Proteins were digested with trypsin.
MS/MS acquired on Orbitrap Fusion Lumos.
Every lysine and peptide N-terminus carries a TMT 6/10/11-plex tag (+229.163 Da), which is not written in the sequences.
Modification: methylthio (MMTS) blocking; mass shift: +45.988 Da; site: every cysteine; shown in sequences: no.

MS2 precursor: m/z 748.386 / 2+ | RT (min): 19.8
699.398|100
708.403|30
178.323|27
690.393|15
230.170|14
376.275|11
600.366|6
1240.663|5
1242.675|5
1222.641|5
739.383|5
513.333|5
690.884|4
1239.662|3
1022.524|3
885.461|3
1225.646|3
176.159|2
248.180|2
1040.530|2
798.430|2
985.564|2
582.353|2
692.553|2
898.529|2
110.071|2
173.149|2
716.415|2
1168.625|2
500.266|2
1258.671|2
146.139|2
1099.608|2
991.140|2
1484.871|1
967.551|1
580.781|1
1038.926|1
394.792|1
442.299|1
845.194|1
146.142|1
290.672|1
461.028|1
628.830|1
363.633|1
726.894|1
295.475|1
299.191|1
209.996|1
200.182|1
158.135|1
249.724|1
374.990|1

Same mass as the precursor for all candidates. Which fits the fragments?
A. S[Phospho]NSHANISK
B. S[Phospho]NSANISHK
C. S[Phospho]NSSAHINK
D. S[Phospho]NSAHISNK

S[Phospho]NSANISHK, candidate B. How many b and y ions match? 4 for A, 6 for B, 4 for C and 4 for D.

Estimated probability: 99%
Fragment ions: 110.071 imm H, 230.170 cleaved tag, 376.275 y1, 500.266 b3-H3PO4, 513.333 y2, 582.353 y3-H2O, 600.366 y3, 699.398 p-H3PO4++, 739.383 p-H2O++, 798.430 b6-H3PO4, 885.461 b7-H3PO4, 898.529 y6, 967.551 y7-H2O, 985.564 y7, 1022.524 b8-H3PO4, 1099.608 y8